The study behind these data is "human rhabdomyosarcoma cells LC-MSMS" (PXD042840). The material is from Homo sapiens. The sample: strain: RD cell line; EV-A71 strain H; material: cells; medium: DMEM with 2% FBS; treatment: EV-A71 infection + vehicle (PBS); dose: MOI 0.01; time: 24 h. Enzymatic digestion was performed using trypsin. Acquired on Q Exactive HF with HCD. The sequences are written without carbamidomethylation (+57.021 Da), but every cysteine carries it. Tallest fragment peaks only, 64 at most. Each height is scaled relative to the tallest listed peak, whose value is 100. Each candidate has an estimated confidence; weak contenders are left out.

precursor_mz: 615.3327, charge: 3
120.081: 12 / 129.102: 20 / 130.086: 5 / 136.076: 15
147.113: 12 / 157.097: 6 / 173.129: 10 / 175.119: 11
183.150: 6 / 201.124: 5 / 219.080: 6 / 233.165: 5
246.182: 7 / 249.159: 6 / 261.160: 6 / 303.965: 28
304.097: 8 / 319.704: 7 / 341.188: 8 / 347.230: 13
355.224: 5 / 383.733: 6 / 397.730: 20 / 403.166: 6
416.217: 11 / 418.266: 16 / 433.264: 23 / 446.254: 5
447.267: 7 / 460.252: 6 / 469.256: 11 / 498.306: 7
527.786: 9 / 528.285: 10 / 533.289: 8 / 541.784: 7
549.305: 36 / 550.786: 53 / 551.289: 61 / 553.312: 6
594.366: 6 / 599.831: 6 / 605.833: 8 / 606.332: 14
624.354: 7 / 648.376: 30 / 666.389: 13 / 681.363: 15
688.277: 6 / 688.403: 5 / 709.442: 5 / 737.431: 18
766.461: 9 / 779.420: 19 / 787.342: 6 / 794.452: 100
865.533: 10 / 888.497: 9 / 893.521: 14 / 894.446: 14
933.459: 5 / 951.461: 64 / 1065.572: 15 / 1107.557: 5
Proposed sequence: LN(deam)RLPAAGVGDMVMATVK, 0.95
Theoretical neutral mass: 1842.9696 Da; Intensity explained: 55%; Bond coverage: 13 of 17; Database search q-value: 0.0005; Protein's organism: Homo sapiens; Precursor neutral mass: 1842.976 Da
Labelled peaks:
* 794.45 = b8+
* 951.46 = y9+
* 549.31 = y5+
* 648.38 = y6+
* 129.10 = y1-H2O+
* 397.73 = b8++
* 779.42 = y7+
* 737.43 = b7+
* 418.27 = y4+
* 1065.57 = b11+
* 894.45 = y8+
* 893.52 = b9+
* 347.23 = y3+
* 666.39 = b6+
* 147.11 = y1+
* 865.53 = a9+
* 766.46 = a8+
* 533.29 = b11++
* 304.10 = GDM internal
* 246.18 = y2+
* 447.27 = b9++
* 498.31 = b4+
* 157.10 = GV internal
* 403.17 = VGDM internal
* 201.12 = a2+
* 933.46 = y9-H2O+
* 709.44 = a7+
* 130.09 = y1-NH3+
* 1107.56 = y11+